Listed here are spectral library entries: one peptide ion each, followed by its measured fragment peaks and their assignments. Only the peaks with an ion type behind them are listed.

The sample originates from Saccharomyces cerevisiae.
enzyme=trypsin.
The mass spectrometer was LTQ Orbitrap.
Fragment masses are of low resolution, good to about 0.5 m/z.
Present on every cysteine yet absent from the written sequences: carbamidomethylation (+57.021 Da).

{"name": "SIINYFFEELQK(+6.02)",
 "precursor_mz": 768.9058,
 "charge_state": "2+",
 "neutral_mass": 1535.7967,
 "mz": [523.31,524.31,573.26,574.20,652.22,669.03,720.21,721.17,738.20,799.33,800.41,885.40,946.39,947.47,996.46,1014.48,1109.36,1223.53,1224.64,1336.55,1337.70],
 "intensity": [4038,1000,1499,1927,5068,6582,1234,1420,3000,5391,1249,909,10000,3035,775,1753,4536,4326,2235,1935,861],
 "ion": ["y4+","y4+ M+1","b5-H2O+","b5-NH3+","y5+","y10++","b6-H2O+","b6-NH3+","b6+","y6+","y6+ M+1","b7+","y7+","y7+ M+1","b8-H2O+","b8+","y8+","y9+","y9+ M+1","y10+","y10+ M+1"]}
Reliability: 0.99

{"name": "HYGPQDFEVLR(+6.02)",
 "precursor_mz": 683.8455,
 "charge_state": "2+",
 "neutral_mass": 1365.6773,
 "mz": [273.32,301.21,340.14,358.23,393.49,437.24,505.42,522.42,615.38,669.41,670.53,675.18,784.59,974.50,975.38,1009.72,1010.67,1048.61,1066.64,1067.79,1073.62,1229.64,1230.79],
 "intensity": [878,4546,952,158,333,994,1674,296,2302,2341,384,3621,356,603,170,1420,522,242,10000,3621,196,1570,958],
 "ion": ["a2+","b2+","b3-H2O+","b3+","y3+","b4-H2O+","y4-NH3+ or y8++","y4+","y10++","y5+","y5+ M+1","prec-H2O++","y6+","b8+","b8+ M+1","y8+","y8+ M+1","y9-H2O+","y9+","y9+ M+1","b9+","y10+","y10+ M+1"]}
Reliability: 0.99